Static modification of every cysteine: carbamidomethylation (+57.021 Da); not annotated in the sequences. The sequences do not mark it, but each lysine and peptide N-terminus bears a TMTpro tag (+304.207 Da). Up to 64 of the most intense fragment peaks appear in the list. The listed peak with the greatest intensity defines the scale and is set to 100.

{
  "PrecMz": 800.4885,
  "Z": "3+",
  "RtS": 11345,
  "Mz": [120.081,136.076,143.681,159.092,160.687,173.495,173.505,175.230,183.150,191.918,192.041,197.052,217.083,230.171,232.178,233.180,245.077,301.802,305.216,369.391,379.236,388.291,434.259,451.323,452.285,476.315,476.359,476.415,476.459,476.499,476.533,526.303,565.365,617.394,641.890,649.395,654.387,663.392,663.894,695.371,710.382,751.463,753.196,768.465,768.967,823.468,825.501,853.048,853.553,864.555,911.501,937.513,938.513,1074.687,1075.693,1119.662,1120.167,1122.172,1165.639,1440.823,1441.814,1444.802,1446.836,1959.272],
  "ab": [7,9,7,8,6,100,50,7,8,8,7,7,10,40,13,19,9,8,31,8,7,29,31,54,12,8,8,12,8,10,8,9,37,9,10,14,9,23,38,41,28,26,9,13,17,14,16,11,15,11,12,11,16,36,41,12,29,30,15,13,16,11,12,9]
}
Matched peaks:
ion	m/z
y1	451.323
y2	565.365
y4	751.463
y5	864.555
y7	1074.687
y10++	853.048
b1	434.259
b3	695.371
b6++	663.392
b8++	768.465
b6-H2O++	654.387
F immonium	120.081
intact tag	305.216
b8++ isotope	768.967
y10++ isotope	853.553
y7 isotope	1075.693
Best candidate: EFNPTKPLLSVNK
Est. probability: 0.99
Runners-up: -
Formula: C92[13C]21H186N20[15N]6O29
Mass error: +1.3 ppm
Explained intensity: 35%
Source protein: Ataxin-2-like protein (Atxn2l, Q7TQH0)
Position in protein: 668-680

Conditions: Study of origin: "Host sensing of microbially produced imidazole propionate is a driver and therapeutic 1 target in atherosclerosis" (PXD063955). The biological source of the sample is Mus musculus. Digest: trypsin. Acquisition details: instrument Orbitrap Fusion, fragmentation HCD.